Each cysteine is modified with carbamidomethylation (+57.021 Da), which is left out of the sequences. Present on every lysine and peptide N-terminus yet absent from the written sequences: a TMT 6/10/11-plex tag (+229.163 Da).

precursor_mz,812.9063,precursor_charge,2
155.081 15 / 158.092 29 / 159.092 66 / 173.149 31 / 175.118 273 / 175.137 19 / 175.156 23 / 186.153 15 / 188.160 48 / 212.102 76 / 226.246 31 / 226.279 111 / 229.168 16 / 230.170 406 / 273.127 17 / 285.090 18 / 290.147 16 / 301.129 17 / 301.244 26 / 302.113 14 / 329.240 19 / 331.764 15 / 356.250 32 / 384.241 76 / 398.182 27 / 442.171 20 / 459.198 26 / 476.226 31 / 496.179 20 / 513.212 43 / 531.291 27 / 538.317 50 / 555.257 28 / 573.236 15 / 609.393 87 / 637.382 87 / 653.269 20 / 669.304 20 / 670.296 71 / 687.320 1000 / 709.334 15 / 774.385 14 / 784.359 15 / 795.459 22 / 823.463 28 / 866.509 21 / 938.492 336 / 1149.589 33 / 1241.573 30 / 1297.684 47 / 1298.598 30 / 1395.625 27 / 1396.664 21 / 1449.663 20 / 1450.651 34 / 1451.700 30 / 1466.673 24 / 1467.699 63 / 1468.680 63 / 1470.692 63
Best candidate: PGPGVWDPNWDR
Est. probability: 0.99
PTMs: only the fixed ones
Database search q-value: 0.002
Source protein: Serine/threonine-protein phosphatase PGAM5, mitochondrial (PGAM5, Q96HS1)
Protein positions: 53-64
Protein's organism: Homo sapiens
Neutral mass: 1623.798 Da
Peak annotations: 175.118 (y1); 290.147 (y2); 476.226 (y3); 687.320 (y5); 1241.573 (y10); 1298.598 (y11); 384.241 (b2); 538.317 (b4); 637.382 (b5); 823.463 (b6); 938.492 (b7); 1149.589 (b9); 158.092 (y1-NH3); 459.198 (y3-NH3); 573.236 (y4-NH3); 669.304 (y5-H2O); 670.296 (y5-NH3); 356.250 (a2); 609.393 (a5); 155.081 (internal-GP); 212.102 (internal-PN); 301.129 (internal-NW); 302.113 (internal-WD); 398.182 (internal-PNW); 513.212 (internal-WDPN); 555.257 (internal-PGVWD); 159.092 (immonium W); 230.170 (intact tag)

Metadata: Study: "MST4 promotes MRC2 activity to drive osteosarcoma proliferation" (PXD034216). In terms of species, the sample is from Homo sapiens. Experimental condition: strain: SaOS-2; material: osteosarcoma cells; tmt mix: MST4 overexpression and empty vector control, three replicates each. The digesting enzyme was trypsin. The spectra come from Orbitrap Fusion, and fragmentation was by HCD.